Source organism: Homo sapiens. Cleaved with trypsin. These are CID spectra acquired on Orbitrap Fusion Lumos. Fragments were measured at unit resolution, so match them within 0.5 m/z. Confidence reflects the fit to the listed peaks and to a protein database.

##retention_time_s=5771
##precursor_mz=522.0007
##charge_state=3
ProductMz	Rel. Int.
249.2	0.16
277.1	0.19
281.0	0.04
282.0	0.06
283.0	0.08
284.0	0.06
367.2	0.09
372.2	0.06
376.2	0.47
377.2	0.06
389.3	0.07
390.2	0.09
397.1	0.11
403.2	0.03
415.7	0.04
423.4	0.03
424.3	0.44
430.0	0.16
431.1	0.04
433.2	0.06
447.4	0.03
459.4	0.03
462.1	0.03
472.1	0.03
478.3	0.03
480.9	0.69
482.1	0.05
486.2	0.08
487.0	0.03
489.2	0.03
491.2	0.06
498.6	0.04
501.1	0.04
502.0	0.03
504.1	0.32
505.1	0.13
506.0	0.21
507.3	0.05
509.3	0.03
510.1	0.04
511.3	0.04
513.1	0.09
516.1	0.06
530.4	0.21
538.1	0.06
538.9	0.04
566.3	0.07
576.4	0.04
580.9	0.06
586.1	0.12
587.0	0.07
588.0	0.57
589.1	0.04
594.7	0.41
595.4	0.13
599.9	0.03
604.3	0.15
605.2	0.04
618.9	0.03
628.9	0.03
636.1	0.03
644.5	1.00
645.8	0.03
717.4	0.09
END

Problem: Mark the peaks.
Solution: 249.2 [a2+], 277.1 [b2+], 367.2 [y2++], 372.2 [b3-H2O+], 376.2 [y1+], 377.2 [y1+ iso1], 390.2 [b3+], 424.3 [y3++], 430.0 [y7+++], 480.9 [y4++], 530.4 [y5++], 588.0 [y6++], 594.7 [b8++], 604.3 [b5+], 605.2 [b5+ iso1], 644.5 [y7++], 717.4 [b6+]

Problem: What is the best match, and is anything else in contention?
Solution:
* YLLDVLNK(tmt)K(tmt) 0.99